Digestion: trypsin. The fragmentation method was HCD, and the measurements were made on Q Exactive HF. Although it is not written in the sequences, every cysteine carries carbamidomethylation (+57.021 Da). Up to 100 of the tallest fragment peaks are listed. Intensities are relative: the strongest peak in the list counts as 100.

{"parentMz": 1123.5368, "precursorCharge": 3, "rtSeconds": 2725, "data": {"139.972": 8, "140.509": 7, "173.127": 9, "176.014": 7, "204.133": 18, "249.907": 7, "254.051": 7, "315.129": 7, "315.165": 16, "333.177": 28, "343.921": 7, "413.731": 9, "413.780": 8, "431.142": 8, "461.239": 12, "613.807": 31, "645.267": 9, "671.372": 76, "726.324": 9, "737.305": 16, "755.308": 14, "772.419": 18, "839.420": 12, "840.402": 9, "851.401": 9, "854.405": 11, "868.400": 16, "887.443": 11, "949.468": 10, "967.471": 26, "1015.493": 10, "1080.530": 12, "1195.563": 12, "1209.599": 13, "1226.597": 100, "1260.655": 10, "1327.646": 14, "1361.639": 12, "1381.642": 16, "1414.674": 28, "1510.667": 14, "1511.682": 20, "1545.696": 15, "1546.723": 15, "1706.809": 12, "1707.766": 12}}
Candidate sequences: {"FGSGYGWLVLDGEELTVMSTPNQDTPLQEGK": "99%"}
Modified residues: none
Elemental formula: C149H226N36O51S
Calculated monoisotopic mass: 3367.5918 Da
Precursor error: -1.0 ppm
Matched intensity: 74%
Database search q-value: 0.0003
Observed mass: 3367.589 Da
Residues whose order the peaks leave open: F1-W7, L10-D11, G12-E13, L15-V17, P21-N22, P26-L27, G30-K31
Fragment annotation: 204.13 [y2]; 333.18 [y3]; 461.24 [y4]; 671.37 [y6]; 772.42 [y7]; 887.44 [y8]; 1015.49 [y9]; 1226.60 [y11]; 613.81 [y11^2]; 1327.65 [y12]; 1414.67 [y13]; 1545.70 [y14]; 755.31 [b7]; 868.40 [b8]; 967.47 [b9]; 1195.56 [b11]; 1381.64 [b13]; 1510.67 [b14]; 315.17 [y3-H2O]; 737.31 [b7-H2O]; 949.47 [b9-H2O]; 1706.81 [b16-H2O]; 840.40 [a8]; 315.13 [int. QEG]; 431.14 [int. DGEE]; 1511.68 [b14 isotope]